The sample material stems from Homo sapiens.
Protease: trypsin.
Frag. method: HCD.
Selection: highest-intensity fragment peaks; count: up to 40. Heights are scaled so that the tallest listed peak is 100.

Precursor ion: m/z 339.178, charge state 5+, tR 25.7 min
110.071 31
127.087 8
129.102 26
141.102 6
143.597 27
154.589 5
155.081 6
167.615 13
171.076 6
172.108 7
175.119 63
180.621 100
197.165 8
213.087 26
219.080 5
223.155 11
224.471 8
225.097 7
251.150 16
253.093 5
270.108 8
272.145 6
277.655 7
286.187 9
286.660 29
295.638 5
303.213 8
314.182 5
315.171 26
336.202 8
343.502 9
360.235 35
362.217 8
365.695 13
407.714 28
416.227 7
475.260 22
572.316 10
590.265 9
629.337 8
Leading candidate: KLHISHDMTGPDGKR - 0.99
Theoretical neutral mass: 1690.8573 Da
Backbone bonds with an ion: 9 of 14
From protein: Homeobox protein Hox-B5 (HOXB5, P09067)
Observed mass: 1690.854 Da
Labelled peaks:
immonium H: 110.071
b3(3+): 127.087
y2-17(2+): 143.597
GP internal: 155.081
y3-17(2+): 172.108
y1: 175.119
y3(2+): 180.621
PD internal: 213.087
LH-28 internal: 223.155
SH internal: 225.097
LH internal: 251.150
HD internal: 253.093
GPD internal: 270.108
y5-18(2+): 277.655
y2-17: 286.187
y5(2+): 286.660
y2: 303.213
y6(2+): 315.171
y3: 360.235
b3-17: 362.217
y7(2+): 365.695
b7-17(2+): 407.714
b7(2+): 416.227
y4: 475.260
y5: 572.316
y6: 629.337